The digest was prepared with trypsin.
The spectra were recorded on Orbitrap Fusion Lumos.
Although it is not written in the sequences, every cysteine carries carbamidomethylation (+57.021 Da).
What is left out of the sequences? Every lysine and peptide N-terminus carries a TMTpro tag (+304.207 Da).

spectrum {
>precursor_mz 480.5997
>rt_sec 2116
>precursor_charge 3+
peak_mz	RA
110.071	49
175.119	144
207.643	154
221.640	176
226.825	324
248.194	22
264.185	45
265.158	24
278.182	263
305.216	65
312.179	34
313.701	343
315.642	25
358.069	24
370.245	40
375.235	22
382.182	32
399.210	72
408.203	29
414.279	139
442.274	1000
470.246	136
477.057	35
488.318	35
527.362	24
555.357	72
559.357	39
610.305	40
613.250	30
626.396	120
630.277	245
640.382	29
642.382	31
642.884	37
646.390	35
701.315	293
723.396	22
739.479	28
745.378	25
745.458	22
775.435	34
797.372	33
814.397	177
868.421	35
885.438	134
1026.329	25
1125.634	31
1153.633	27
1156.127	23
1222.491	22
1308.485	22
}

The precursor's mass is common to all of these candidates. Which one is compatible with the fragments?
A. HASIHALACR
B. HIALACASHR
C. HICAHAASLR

B; HIALACASHR. How many b and y ions match? 3 for A, 17 for B and 7 for C.

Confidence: very strong
Interpreted peaks: y1 at 175.119, y2 at 312.179, y3 at 399.210, y4 at 470.246, y5 at 630.277, y5 2+ at 315.642, y6 at 701.315, y7 at 814.397, y8 at 885.438, b1 at 442.274, b1 2+ at 221.640, b2 at 555.357, b2 2+ at 278.182, b3 at 626.396, b3 2+ at 313.701, b4 at 739.479, b4 2+ at 370.245, y3-NH3 at 382.182, y5-NH3 at 613.250, y7-NH3 at 797.372, a1 at 414.279, a2 at 527.362, immonium H at 110.071, tag ion at 305.216